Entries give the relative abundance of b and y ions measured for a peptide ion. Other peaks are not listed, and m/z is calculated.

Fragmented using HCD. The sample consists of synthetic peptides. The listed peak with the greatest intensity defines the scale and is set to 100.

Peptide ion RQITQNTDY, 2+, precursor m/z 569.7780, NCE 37
182.081	76	y1
250.153	6	b4^2+
285.167	30	b2
297.108	33	y2
314.182	3	b5^2+
371.204	3	b6^2+
398.156	3	y3
398.251	70	b3
421.728	6	b7^2+
499.299	55	b4
627.357	100	b5
741.400	70	b6
842.448	20	b7
957.475	95	b8

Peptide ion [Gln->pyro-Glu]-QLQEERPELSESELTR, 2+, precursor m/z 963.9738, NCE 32
175.119	100	y1
225.123	12	b2
276.167	14	y2
353.182	74	b3
389.251	62	y3
482.225	30	b4
518.293	7	y4
553.777	3	b9^2+
580.793	10	y10^2+
597.293	3	b10^2+
605.325	59	y5
611.267	9	b5
658.844	66	y11^2+
723.365	94	y12^2+
734.368	9	y6
767.368	52	b6
787.886	4	y13^2+
821.400	28	y7
851.916	3	y14^2+
876.918	3	b15^2+
934.484	43	y8
993.464	30	b8
1063.527	5	y9
1106.548	12	b9
1160.579	98	y10
1193.580	7	b10
1322.622	21	b11
1409.654	7	b12
1538.697	29	b13
1651.781	7	b14
1752.829	7	b15

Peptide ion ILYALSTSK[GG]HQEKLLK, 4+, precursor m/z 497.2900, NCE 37
147.113	61	y1
227.175	51	b2
260.197	62	y2
373.281	27	y3
390.239	13	b3
448.272	7	y7^2+
461.276	8	b4
501.376	20	y4
509.295	3	y12^3+
569.341	14	y8^2+
576.321	4	b14^3+
612.857	30	y9^2+
630.419	15	y5
663.380	46	y10^2+
678.867	5	b11^2+
706.896	100	y11^2+
758.477	16	y6
763.438	55	y12^2+
798.957	47	y13^2+
895.536	41	y7
1137.674	6	y8
1224.706	10	y9
1325.754	5	y10
1412.786	5	y11

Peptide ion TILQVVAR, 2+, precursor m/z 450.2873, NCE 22
175.119	2	y1
215.139	57	b2
246.156	4	y2
286.679	1	y5^2+
328.223	9	b3
343.221	33	y6^2+
345.224	11	y3
399.763	3	y7^2+
444.293	26	y4
456.282	4	b4
555.350	3	b5
572.352	34	y5
685.436	100	y6

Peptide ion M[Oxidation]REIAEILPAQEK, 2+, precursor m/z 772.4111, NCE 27
147.113	12	y1
276.155	14	y2
404.214	7	y3
430.221	3	b7^2+
475.251	4	y4
546.270	3	b4
572.304	97	y5
617.308	4	b5
685.388	17	y6
699.358	4	b12^2+
746.350	11	b6
798.472	5	y7
859.434	22	b7
972.518	100	b8
998.552	5	y9
1069.571	3	b9
1111.636	3	y10
1140.608	12	b10
1268.667	12	b11
1397.709	11	b12

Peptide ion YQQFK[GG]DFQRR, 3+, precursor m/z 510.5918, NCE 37
175.119	51	y1
292.129	28	b2
303.677	61	y4^2+
361.191	12	y5^2+
482.260	18	y6^2+
555.794	59	y7^2+
606.347	29	y4
619.823	100	y8^2+
683.852	58	y9^2+

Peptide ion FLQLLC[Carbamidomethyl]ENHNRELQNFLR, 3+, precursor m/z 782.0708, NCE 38
175.119	54	y1
261.160	42	b2
288.203	4	y2
389.218	43	b3
435.271	3	y3
502.302	2	b4
549.314	8	y4
595.325	13	y9^2+
663.855	21	y10^2+
677.373	8	y5
720.876	35	y11^2+
785.398	26	y12^2+
790.457	15	y6
865.413	84	y13^2+
919.500	14	y7
921.955	100	y14^2+
978.497	89	y15^2+
1042.526	55	y16^2+
1099.068	12	y17^2+

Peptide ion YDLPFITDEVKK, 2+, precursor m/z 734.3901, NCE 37
147.113	13	y1
275.208	25	y2
279.098	100	b2
374.276	12	y3
392.182	5	b3
489.234	1	b4
490.277	2	y8^2+
503.319	15	y4
538.803	21	y9^2+
595.345	1	y10^2+
618.346	11	y5
636.303	3	b5
719.393	38	y6
832.477	34	y7
979.546	29	y8
1076.599	48	y9
1189.683	2	y10
1304.710	2	y11

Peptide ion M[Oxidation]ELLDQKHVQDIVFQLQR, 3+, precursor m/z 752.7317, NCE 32
175.119	21	y1
277.085	83	b2
303.178	11	y2
346.198	2	y5^2+
390.169	100	b3
416.262	15	y3
503.253	6	b4
506.250	11	b8^2+
509.788	2	y8^2+
544.320	26	y4
555.784	8	b9^2+
573.817	1	y9^2+
618.280	8	b5
619.814	9	b10^2+
677.327	29	b11^2+
691.389	88	y5
691.881	34	y11^2+
733.869	9	b12^2+
746.339	1	b6
755.928	15	y12^2+
783.403	5	b13^2+
790.457	69	y6
819.957	20	y13^2+
877.471	60	y14^2+
903.541	35	y7
934.013	71	y15^2+
990.555	50	y16^2+
1018.568	44	y8
1055.076	10	y17^2+
1110.561	4	b9
1146.627	52	y9
1245.695	27	y10
1382.754	20	y11

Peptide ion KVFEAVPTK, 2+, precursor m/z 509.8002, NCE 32
147.113	14	y1
228.171	7	b2
248.160	10	y2
345.213	100	y3
375.239	2	b3
444.282	7	y4
504.282	2	b4
515.319	9	y5
575.319	6	b5
644.361	10	y6
674.387	20	b6
771.440	1	b7
791.430	57	y7
872.488	3	b8
890.498	19	y8

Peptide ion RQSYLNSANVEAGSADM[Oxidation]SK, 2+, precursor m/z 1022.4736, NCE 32
147.113	22	y1
234.145	33	y2
372.199	6	b3
381.180	44	y3
496.207	22	y4
517.754	11	b9^2+
535.262	11	b4
567.289	6	b10^2+
631.810	11	b11^2+
648.346	28	b5
654.276	11	y6
711.298	28	y7
762.389	22	b6
782.335	39	y8
849.421	11	b7
911.378	22	y9
920.458	33	b8
1034.501	50	b9
1133.570	44	b10
1262.612	100	b11
1333.650	44	b12
1390.671	22	b13
1477.703	11	b14
1548.740	11	b15
1663.767	61	b16

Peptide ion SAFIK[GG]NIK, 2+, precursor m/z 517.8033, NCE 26
147.113	14	y1
159.076	32	b2
260.197	4	y2
306.145	37	b3
365.235	6	y5^2+
374.240	19	y3
419.229	6	b4
438.769	100	y6^2+
474.287	9	y7^2+
616.378	76	y4
661.367	5	b5
729.462	64	y5
775.410	3	b6
876.530	75	y6
888.494	5	b7